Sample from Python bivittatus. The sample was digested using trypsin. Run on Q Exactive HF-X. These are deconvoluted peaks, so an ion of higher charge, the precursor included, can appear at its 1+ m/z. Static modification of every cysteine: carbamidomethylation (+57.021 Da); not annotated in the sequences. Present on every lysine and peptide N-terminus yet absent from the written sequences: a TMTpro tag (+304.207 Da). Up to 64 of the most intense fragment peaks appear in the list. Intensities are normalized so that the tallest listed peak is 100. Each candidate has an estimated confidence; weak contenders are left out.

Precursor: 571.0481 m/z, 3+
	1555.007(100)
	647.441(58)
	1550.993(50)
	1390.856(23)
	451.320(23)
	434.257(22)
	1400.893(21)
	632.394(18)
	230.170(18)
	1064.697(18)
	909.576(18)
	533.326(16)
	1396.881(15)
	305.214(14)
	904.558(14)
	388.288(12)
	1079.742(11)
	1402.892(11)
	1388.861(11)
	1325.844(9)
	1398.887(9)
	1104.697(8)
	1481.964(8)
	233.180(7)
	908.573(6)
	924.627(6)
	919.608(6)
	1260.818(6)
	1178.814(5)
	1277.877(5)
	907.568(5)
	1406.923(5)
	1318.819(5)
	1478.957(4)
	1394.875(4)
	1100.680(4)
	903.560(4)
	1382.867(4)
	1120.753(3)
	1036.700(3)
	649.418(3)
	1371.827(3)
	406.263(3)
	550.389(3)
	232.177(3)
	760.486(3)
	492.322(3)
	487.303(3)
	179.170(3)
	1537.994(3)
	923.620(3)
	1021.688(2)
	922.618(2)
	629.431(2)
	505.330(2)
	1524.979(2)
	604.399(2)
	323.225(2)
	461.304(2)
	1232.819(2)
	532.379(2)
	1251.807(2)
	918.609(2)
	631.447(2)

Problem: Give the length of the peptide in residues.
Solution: 7 residues in total.

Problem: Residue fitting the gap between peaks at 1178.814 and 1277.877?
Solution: Between the peaks lies a gap of 99.063, matching valine (V), for which the residue mass is 99.068.

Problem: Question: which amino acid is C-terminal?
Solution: Lysine, K.

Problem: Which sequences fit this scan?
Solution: EVVKPVK
ID confidence: 99%

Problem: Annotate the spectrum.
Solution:
451.320 → y1+
550.389 → y2+
647.441 → y3+
1079.742 → y4+
1178.814 → y5+
1277.877 → y6+
434.257 → b1+
533.326 → b2+
632.394 → b3+
1064.697 → b4+
1260.818 → b6+
532.379 → y2-H2O+
629.431 → y3-H2O+
406.263 → a1+
505.330 → a2+
604.399 → a3+
1036.700 → a4+
1232.819 → a6+
631.447 → internal VVK
305.214 → intact tag

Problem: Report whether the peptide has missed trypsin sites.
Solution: No site was missed.

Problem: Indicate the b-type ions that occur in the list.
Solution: b1, b2, b3, b4 and b6.